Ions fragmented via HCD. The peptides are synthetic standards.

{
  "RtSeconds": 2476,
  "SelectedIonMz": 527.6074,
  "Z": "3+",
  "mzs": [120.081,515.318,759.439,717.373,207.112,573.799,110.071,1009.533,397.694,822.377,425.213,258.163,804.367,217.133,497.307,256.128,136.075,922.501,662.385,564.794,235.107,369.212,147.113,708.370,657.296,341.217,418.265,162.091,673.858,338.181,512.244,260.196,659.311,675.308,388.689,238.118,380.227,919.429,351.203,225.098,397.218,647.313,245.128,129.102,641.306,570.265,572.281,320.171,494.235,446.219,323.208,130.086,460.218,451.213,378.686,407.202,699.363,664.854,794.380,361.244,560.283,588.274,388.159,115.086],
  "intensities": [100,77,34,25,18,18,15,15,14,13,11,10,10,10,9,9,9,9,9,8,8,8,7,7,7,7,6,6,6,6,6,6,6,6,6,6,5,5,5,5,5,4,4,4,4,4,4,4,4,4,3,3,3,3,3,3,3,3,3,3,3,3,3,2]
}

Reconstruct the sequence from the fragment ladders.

A neutral mass of 1579.800 Da follows from the precursor at m/z 527.6074 with charge 3+.

y series, C-terminal end first, starting from the mass of water plus a proton (19.018):
y1 147.113: +128.095 = K
y2 260.196: +113.083 = L/I
y3 361.244: +101.048 = T
y4 418.265: +57.021 = G
y5 515.318: +97.053 = P
y6 662.385: +147.067 = F
y7 759.439: +97.054 = P
y8 922.501: +163.062 = Y
y9 1009.533: +87.032 = S
MH+ exceeds the last y ion by 571.27, corresponding to a gap, not read here

b series, N-terminal end first, starting from the mass of a proton (1.007):
b2 235.107: +234.100 = a gap that could be A + Y, or F + S, or H + P
b ion 572.281: +337.174 = a gap, not read here
b ion 659.311: +87.030 = S
b ion 822.377: +163.066 = Y
b ion 919.429: +97.052 = P

Reading, N- to C-terminus: (234.100 Da)(337.174 Da)SYPFPGTLK (unresolved stretches are given as masses). Leu and Ile weigh the same, so both are written L.

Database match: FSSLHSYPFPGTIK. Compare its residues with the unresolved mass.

Gap 234.100 -> FS (234.100)
Gap 337.174 -> SLH (337.175)
Its calculated mass is 1579.803 Da, and the precursor gives 1579.800.

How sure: secure
Interpreted peaks: immonium F at 120.081, y5 at 515.318, y7 at 759.439, y13^2 at 717.373, a2 at 207.112, y10^2 at 573.799, immonium H at 110.071, y9 at 1009.533, b7 at 822.377, int. SSLH at 425.213, y5^2 at 258.163, b7-H2O at 804.367, int. PF-CO at 217.133, y5-H2O at 497.307, int. PGT at 256.128, immonium Y at 136.075, y8 at 922.501, y6 at 662.385, y10-H2O^2 at 564.794, b2 at 235.107, int. PGTI at 369.212, y1 at 147.113, y13-H2O^2 at 708.370, y4 at 418.265, y12^2 at 673.858, int. SLH at 338.181, y2 at 260.196, b6 at 659.311, int. PGT-H2O at 238.118, y7^2 at 380.227, b8 at 919.429, int. HS at 225.098, int. PF at 245.128, y1-H2O at 129.102, b6-H2O at 641.306, b5 at 572.281, int. SLH-H2O at 320.171, y1-NH3 at 130.086, b8^2 at 460.218, b8-H2O^2 at 451.213, y12-H2O^2 at 664.854, a7 at 794.380, y3 at 361.244, int. HSY at 388.159